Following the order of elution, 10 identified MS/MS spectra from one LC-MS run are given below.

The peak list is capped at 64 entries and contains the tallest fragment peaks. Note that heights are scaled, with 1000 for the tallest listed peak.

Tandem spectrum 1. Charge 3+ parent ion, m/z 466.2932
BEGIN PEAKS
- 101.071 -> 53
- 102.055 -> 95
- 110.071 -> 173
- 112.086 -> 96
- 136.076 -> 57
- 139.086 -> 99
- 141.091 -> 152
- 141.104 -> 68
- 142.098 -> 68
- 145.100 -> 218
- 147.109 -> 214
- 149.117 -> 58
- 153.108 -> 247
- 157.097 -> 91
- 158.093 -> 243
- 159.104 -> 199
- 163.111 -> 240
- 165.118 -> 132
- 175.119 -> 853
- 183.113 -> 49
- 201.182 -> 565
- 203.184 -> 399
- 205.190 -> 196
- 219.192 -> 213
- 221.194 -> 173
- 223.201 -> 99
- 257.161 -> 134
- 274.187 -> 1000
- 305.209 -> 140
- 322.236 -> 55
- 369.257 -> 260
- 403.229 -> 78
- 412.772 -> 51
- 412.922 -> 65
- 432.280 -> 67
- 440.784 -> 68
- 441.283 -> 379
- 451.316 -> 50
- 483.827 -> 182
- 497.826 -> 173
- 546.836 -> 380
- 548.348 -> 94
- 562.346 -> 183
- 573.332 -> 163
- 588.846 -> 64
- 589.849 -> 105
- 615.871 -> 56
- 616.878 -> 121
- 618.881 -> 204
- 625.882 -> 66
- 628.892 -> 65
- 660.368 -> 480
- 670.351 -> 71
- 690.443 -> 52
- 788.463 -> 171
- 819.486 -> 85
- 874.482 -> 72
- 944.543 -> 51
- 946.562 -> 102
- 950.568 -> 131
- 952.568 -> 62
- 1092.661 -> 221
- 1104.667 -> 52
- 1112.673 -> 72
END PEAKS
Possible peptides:
#1 (itraq8)-K(itraq8)SGIEVR (confident)
PTMs: an iTRAQ 8-plex tag on the N-terminus and an iTRAQ 8-plex tag on K1
Theoretical neutral mass: 1395.8659 Da
Precursor error: -5.8 ppm
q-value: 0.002
Measured neutral mass: 1395.858 Da
Peak labels: 102.06 -> E immonium, 112.09 -> R-17 immonium, 158.09 -> y1-17, 175.12 -> y1, 257.16 -> y2-17, 274.19 -> y2, 305.21 -> cleaved tag, 369.26 -> b1(2+), 403.23 -> y3, 412.77 -> b2(2+), 432.28 -> b3-18(2+), 441.28 -> b3(2+), 497.83 -> b4(2+), 562.35 -> b5(2+), 573.33 -> y5, 660.37 -> y6

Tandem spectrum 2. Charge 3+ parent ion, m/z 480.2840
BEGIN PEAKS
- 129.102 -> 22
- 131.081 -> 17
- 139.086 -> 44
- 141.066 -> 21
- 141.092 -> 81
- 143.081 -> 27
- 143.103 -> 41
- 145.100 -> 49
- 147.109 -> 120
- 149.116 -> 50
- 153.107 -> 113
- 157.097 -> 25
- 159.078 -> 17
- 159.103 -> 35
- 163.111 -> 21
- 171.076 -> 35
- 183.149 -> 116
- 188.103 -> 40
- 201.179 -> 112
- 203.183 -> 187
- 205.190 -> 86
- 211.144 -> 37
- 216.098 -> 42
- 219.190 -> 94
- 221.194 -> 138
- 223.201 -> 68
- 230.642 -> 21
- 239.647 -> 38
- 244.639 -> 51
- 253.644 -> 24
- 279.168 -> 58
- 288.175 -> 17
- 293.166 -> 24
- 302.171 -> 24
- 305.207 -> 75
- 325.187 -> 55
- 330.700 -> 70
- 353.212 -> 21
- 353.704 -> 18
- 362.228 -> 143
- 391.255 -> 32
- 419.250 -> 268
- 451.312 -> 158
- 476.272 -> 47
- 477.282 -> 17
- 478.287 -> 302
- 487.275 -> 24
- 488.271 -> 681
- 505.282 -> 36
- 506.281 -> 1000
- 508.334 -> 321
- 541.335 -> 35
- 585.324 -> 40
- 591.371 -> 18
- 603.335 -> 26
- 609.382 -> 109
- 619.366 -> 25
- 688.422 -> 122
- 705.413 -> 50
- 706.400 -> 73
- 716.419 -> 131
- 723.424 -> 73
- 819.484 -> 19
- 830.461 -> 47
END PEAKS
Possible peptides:
#1 (itraq8)-GGSPLNTGK(itraq8) (confident)
PTMs: an iTRAQ 8-plex tag on the N-terminus and an iTRAQ 8-plex tag on K9
Theoretical neutral mass: 1437.8401 Da
Precursor error: -6.9 ppm
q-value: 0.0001
Measured neutral mass: 1437.830 Da
Peak labels: 183.15 -> internal PL-28, 188.10 -> internal NT-28, 211.14 -> internal PL, 216.10 -> internal NT, 305.21 -> cleaved tag, 353.21 -> y4-18(2+), 353.70 -> y4-17(2+), 362.23 -> b1, 391.26 -> a2, 419.25 -> b2, 451.31 -> y1, 478.29 -> a3, 488.27 -> b3-18, 506.28 -> b3, 508.33 -> y2, 585.32 -> b4-18, 591.37 -> y3-18, 603.34 -> b4, 609.38 -> y3, 688.42 -> a5, 705.41 -> y4-18, 706.40 -> y4-17, 716.42 -> b5, 723.42 -> y4, 819.48 -> y5-17, 830.46 -> b6

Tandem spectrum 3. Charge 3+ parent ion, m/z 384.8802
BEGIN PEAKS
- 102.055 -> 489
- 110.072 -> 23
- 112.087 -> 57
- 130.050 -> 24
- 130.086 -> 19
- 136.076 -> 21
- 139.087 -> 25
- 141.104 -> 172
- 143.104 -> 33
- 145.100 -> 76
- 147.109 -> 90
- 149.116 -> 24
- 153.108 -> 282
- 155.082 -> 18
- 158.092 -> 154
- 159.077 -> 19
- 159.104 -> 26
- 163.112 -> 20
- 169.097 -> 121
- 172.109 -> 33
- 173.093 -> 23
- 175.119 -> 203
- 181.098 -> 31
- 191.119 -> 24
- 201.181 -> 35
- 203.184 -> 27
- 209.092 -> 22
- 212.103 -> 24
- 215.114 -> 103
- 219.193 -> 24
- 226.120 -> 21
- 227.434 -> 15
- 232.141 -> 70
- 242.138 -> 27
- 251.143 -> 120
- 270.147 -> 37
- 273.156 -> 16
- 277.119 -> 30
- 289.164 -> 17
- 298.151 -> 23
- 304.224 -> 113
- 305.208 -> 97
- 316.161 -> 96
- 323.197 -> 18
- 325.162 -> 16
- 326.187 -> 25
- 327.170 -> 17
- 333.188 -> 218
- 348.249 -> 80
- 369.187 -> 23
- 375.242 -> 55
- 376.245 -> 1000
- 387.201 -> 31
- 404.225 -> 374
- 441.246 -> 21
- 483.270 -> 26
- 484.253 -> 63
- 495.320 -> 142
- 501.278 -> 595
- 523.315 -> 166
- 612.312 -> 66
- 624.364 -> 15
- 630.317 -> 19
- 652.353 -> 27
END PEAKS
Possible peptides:
#1 (itraq8)-AFEPATGR (confident)
PTMs: an iTRAQ 8-plex tag on the N-terminus
Theoretical neutral mass: 1151.6242 Da
Precursor error: -4.7 ppm
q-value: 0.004
Measured neutral mass: 1151.619 Da
Peak labels: 102.06 -> E immonium, 112.09 -> R-17 immonium, 141.10 -> internal PA-28, 155.08 -> internal AT-18, 158.09 -> y1-17, 159.08 -> internal TG, 169.10 -> internal PA, 173.09 -> internal AT, 175.12 -> y1, 215.11 -> y2-17, 232.14 -> y2, 242.14 -> y5-18(2+), 251.14 -> y5(2+), 270.15 -> internal PAT, 277.12 -> internal FE, 316.16 -> y3-17, 333.19 -> y3, 376.25 -> b1, 387.20 -> y4-17, 404.23 -> y4, 483.27 -> y5-18, 484.25 -> y5-17, 495.32 -> a2, 501.28 -> y5, 523.32 -> b2, 612.31 -> y6-18, 624.36 -> a3, 630.32 -> y6, 652.35 -> b3

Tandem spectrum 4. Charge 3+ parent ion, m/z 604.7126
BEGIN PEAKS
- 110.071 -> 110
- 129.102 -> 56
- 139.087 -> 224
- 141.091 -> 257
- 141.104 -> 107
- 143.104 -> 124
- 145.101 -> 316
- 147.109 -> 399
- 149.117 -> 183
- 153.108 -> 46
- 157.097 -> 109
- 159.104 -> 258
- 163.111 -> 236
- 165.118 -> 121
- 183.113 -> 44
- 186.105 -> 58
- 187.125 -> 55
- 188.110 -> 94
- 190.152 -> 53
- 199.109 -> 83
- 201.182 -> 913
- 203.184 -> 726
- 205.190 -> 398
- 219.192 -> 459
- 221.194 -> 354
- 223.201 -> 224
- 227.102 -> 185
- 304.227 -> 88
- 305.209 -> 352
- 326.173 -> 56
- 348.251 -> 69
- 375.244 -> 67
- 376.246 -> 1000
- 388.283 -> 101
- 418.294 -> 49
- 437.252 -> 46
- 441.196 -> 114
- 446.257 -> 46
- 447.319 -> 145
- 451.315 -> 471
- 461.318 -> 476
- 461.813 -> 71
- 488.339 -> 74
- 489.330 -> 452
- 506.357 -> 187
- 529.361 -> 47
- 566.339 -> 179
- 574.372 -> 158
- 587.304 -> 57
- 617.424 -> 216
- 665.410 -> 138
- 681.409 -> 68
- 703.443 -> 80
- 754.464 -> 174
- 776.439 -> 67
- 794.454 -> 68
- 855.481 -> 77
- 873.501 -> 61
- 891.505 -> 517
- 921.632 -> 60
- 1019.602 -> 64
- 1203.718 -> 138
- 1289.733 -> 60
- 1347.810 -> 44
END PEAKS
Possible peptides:
#1 (itraq8)-ALK(itraq8)PEVDK(itraq8) (confident)
PTMs: an iTRAQ 8-plex tag on the N-terminus, an iTRAQ 8-plex tag on K3 and an iTRAQ 8-plex tag on K8
Theoretical neutral mass: 1811.1285 Da
Precursor error: -6.9 ppm
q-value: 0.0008
Measured neutral mass: 1811.116 Da
Peak labels: 305.21 -> cleaved tag, 348.25 -> a1, 376.25 -> b1, 437.25 -> y5-18(2+), 441.20 -> internal PEVD, 446.26 -> y5(2+), 451.32 -> y1, 461.32 -> b3(2+), 489.33 -> b2, 566.34 -> y2, 574.37 -> b5(2+), 665.41 -> y3, 681.41 -> b7(2+), 776.44 -> y4-18, 794.45 -> y4, 873.50 -> y5-18, 891.51 -> y5, 921.63 -> b3

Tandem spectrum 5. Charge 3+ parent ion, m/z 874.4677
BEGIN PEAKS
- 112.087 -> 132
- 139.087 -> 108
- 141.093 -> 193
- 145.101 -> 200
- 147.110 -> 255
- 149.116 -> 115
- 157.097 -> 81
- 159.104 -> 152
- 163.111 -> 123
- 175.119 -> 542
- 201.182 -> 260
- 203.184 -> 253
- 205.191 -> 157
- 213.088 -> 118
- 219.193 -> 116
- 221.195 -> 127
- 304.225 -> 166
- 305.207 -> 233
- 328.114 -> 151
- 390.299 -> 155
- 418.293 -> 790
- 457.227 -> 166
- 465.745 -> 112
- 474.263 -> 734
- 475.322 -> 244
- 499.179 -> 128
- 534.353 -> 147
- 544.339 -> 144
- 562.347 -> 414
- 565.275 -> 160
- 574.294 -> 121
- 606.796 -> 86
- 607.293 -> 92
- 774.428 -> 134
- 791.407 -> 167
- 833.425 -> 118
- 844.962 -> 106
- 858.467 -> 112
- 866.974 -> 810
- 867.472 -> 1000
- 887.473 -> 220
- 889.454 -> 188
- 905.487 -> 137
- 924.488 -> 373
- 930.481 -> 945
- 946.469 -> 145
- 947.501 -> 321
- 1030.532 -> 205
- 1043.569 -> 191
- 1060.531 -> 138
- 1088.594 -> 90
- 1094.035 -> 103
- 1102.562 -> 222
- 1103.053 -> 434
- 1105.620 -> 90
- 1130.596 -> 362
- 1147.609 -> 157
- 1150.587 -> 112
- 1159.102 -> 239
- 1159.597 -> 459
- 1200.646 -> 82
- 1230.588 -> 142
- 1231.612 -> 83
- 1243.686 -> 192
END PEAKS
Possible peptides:
#1 (itraq8)-LGSPDDGNSTLLSLPGYRPTTR (confident)
PTMs: an iTRAQ 8-plex tag on the N-terminus
Theoretical neutral mass: 2620.3763 Da
Precursor error: +1.9 ppm
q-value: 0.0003
Measured neutral mass: 2620.381 Da
Peak labels: 112.09 -> R-17 immonium, 175.12 -> y1, 213.09 -> internal PD, 328.11 -> internal PDD, 390.30 -> a1, 418.29 -> b1, 465.75 -> y8-17(2+), 474.26 -> y4, 475.32 -> b2, 499.18 -> internal PDDGN, 534.35 -> a3, 544.34 -> b3-18, 562.35 -> b3, 774.43 -> b5, 833.43 -> y7-17, 858.47 -> y16-17(2+), 866.97 -> y16(2+), 867.47 -> y16(2+) 13C, 889.45 -> b6, 924.49 -> y17(2+), 930.48 -> y8-17, 946.47 -> b7, 947.50 -> y8, 1030.53 -> y19(2+), 1043.57 -> y9-17, 1060.53 -> b8, 1094.04 -> y21-17(2+), 1102.56 -> y21(2+), 1130.60 -> y10-17, 1147.61 -> y10, 1230.59 -> b10-18, 1243.69 -> y11-17

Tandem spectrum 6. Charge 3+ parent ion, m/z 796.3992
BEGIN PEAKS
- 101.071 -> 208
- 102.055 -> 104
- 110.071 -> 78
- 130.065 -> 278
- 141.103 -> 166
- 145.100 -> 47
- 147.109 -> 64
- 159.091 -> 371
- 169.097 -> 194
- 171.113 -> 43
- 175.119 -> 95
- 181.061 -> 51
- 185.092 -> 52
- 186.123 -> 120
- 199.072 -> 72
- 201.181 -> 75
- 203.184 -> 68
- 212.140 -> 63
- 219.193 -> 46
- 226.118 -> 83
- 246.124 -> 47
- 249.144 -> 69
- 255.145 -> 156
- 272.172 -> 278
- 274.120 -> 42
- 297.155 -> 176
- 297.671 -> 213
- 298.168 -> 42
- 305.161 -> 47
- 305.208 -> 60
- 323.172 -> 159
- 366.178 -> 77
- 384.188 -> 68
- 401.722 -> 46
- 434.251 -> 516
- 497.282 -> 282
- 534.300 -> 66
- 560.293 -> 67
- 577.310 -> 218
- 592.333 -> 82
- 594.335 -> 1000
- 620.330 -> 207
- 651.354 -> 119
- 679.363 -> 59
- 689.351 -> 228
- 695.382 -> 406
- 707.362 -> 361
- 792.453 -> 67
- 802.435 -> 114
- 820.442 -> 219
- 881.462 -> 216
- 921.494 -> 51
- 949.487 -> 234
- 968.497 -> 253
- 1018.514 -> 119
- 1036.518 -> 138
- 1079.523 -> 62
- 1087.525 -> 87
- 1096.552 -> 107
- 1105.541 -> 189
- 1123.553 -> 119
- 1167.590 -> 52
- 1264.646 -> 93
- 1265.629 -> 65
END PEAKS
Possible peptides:
#1 (itraq8)-EWSLESSPAQSWTPPQPR (confident)
PTMs: an iTRAQ 8-plex tag on the N-terminus
Theoretical neutral mass: 2386.1860 Da
Precursor error: -4.3 ppm
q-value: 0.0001
Measured neutral mass: 2386.176 Da
Peak labels: 101.07 -> Q immonium, 102.06 -> E immonium, 141.10 -> internal PA-28, 159.09 -> W immonium, 169.10 -> internal PA, 175.12 -> y1, 185.09 -> internal SP, 226.12 -> internal PQ, 246.12 -> internal WS-28, 249.14 -> y4(2+), 255.15 -> y2-17, 272.17 -> y2, 274.12 -> internal WS, 297.16 -> internal PAQ, 297.67 -> y5(2+), 323.17 -> internal PPQ, 384.19 -> internal SPAQ, 434.25 -> b1, 497.28 -> y4, 577.31 -> y5-17, 592.33 -> a2, 594.34 -> y5, 620.33 -> b2, 679.36 -> a3, 689.35 -> b3-18, 695.38 -> y6, 707.36 -> b3, 792.45 -> a4, 802.44 -> b4-18, 820.44 -> b4, 881.46 -> y7, 921.49 -> a5, 949.49 -> b5, 968.50 -> y8, 1018.51 -> b6-18, 1036.52 -> b6, 1079.52 -> y9-17, 1096.55 -> y9, 1105.54 -> b7-18, 1123.55 -> b7, 1167.59 -> y10, 1264.65 -> y11

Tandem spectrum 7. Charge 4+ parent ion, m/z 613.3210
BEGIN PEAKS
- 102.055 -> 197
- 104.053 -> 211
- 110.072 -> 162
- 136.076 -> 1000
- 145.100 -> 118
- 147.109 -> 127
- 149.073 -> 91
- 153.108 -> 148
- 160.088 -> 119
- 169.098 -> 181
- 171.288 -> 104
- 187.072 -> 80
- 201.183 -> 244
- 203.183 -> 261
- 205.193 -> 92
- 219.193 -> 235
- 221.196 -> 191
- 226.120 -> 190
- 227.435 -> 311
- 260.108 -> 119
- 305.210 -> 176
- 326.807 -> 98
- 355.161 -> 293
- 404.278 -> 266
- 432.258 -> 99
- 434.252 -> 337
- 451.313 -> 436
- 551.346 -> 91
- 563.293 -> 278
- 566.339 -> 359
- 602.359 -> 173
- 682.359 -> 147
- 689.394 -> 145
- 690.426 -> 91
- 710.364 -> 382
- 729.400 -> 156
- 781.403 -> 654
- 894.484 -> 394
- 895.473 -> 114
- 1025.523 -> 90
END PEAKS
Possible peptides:
#1 (itraq8)-EEFAIMQTPAGELYDK(itraq8) (confident)
PTMs: an iTRAQ 8-plex tag on the N-terminus and an iTRAQ 8-plex tag on K16
Theoretical neutral mass: 2449.2660 Da
Precursor error: -4.5 ppm
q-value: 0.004
Measured neutral mass: 2449.255 Da
Peak labels: 102.06 -> E immonium, 104.05 -> M immonium, 136.08 -> Y immonium, 169.10 -> internal PA, 187.07 -> internal GE, 305.21 -> cleaved tag, 355.16 -> internal PAGE, 434.25 -> b1, 451.31 -> y1, 563.29 -> b2, 566.34 -> y2, 682.36 -> a3, 710.36 -> b3, 729.40 -> y3, 781.40 -> b4, 894.48 -> b5, 1025.52 -> b6

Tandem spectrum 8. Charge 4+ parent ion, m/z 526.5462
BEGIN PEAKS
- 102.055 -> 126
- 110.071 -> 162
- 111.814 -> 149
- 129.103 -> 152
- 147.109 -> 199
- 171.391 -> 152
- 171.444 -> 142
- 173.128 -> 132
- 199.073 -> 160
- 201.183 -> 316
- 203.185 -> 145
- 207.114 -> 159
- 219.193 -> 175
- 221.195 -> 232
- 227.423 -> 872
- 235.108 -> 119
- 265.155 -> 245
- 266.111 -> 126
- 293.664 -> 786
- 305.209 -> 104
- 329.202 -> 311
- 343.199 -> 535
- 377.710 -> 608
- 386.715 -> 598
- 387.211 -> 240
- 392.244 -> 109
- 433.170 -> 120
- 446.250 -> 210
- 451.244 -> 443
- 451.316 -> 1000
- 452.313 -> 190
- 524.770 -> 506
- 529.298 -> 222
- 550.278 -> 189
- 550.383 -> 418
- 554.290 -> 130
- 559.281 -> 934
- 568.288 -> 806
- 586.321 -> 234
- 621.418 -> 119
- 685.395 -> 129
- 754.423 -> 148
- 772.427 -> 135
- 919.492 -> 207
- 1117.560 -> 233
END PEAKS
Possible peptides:
#1 (itraq8)-SHGVSFESLFSAVK(itraq8) (confident)
PTMs: an iTRAQ 8-plex tag on the N-terminus and an iTRAQ 8-plex tag on K14
Theoretical neutral mass: 2102.1622 Da
Precursor error: -3.1 ppm
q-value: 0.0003
Measured neutral mass: 2102.156 Da
Peak labels: 102.06 -> E immonium, 110.07 -> H immonium, 207.11 -> internal SF-28, 235.11 -> internal SF, 265.16 -> b2(2+), 293.66 -> b3(2+), 305.21 -> cleaved tag, 343.20 -> b4(2+), 377.71 -> b5-18(2+), 386.72 -> b5(2+), 392.24 -> b1, 451.24 -> b6-18(2+), 451.32 -> y1, 524.77 -> b7(2+), 529.30 -> b2, 550.38 -> y2, 559.28 -> b8-18(2+), 568.29 -> b8(2+), 586.32 -> b3, 621.42 -> y3, 685.40 -> b4, 754.42 -> b5-18, 772.43 -> b5, 919.49 -> b6, 1117.56 -> b8-18

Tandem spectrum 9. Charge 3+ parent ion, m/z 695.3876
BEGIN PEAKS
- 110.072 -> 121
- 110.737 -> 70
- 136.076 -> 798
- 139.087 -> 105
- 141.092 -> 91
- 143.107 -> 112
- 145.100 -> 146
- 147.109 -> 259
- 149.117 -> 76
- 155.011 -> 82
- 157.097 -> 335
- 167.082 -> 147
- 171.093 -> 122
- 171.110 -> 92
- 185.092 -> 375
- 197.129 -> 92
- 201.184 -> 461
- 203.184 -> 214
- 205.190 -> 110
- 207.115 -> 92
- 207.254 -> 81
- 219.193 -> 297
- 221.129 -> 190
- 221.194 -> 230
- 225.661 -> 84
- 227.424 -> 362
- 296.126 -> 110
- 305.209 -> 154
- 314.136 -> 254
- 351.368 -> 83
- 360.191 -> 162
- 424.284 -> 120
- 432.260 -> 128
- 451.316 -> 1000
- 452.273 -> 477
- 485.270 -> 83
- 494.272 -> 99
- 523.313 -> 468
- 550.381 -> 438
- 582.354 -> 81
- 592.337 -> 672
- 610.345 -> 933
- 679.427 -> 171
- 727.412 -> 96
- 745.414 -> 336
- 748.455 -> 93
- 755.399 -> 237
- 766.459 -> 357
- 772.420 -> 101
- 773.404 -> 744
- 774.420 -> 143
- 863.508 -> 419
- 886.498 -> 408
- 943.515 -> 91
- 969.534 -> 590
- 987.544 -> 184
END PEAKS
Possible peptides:
#1 (itraq8)-FASYLTFSPSEVK(itraq8) (confident)
PTMs: an iTRAQ 8-plex tag on the N-terminus and an iTRAQ 8-plex tag on K13
Theoretical neutral mass: 2083.1451 Da
Precursor error: -2.0 ppm
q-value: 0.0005
Measured neutral mass: 2083.141 Da
Peak labels: 136.08 -> Y immonium, 157.10 -> internal SP-28, 167.08 -> internal SP-18, 185.09 -> internal SP, 305.21 -> cleaved tag, 424.28 -> a1, 432.26 -> y5(2+), 451.32 -> y1, 452.27 -> b1, 523.31 -> b2, 550.38 -> y2, 582.35 -> a3, 592.34 -> b3-18, 610.35 -> b3, 679.43 -> y3, 745.41 -> a4, 748.46 -> y4-18, 755.40 -> b4-18, 766.46 -> y4, 772.42 -> y11-18(2+), 773.40 -> b4, 863.51 -> y5, 886.50 -> b5, 969.53 -> b6-18, 987.54 -> b6

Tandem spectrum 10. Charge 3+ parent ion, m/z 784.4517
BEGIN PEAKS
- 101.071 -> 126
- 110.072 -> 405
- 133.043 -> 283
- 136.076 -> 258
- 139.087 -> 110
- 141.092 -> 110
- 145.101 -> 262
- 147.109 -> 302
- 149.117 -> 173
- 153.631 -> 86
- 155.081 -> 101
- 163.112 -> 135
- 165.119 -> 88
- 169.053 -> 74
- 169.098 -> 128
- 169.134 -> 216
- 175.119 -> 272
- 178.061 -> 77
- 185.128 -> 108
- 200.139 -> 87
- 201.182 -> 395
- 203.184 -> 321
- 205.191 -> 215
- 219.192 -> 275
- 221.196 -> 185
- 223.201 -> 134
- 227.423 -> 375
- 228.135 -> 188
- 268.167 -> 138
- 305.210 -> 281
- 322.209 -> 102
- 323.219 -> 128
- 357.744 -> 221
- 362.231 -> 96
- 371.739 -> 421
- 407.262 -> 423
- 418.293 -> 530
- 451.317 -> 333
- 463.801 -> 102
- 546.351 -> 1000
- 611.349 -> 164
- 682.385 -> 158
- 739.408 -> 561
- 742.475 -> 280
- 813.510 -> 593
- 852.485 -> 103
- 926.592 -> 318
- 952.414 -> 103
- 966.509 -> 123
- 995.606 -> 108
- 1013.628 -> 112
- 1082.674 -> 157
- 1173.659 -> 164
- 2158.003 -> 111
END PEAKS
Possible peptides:
#1 (itraq8)-LQPVALSC(cam)VLNIGAC(cam)K(itraq8) (confident)
PTMs: an iTRAQ 8-plex tag on the N-terminus, carbamidomethylation on C8, carbamidomethylation on C15 and an iTRAQ 8-plex tag on K16
Theoretical neutral mass: 2350.3326 Da
Precursor error: +0.3 ppm
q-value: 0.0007
Measured neutral mass: 2350.333 Da
Peak labels: 101.07 -> Q immonium, 133.04 -> C(cam) immonium, 268.17 -> internal PVA, 305.21 -> cleaved tag, 418.29 -> b1, 451.32 -> y1, 546.35 -> b2, 611.35 -> y2, 682.39 -> y3, 739.41 -> y4, 742.48 -> b4, 813.51 -> b5, 852.49 -> y5, 926.59 -> b6, 995.61 -> b7-18, 1013.63 -> b7, 1173.66 -> b8

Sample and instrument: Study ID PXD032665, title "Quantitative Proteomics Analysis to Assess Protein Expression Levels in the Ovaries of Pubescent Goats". The sample was sourced from Capra hircus. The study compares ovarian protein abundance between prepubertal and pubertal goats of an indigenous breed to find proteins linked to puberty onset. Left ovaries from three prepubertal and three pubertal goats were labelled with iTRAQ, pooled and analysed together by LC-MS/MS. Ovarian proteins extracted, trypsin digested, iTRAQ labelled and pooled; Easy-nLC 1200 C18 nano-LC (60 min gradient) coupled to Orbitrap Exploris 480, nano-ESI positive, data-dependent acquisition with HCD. Conditions of this sample: strain: Anhui white goat; material: ovary; itraq mix: prepubertal and pubertal ovaries. Proteins were subjected to digestion with trypsin.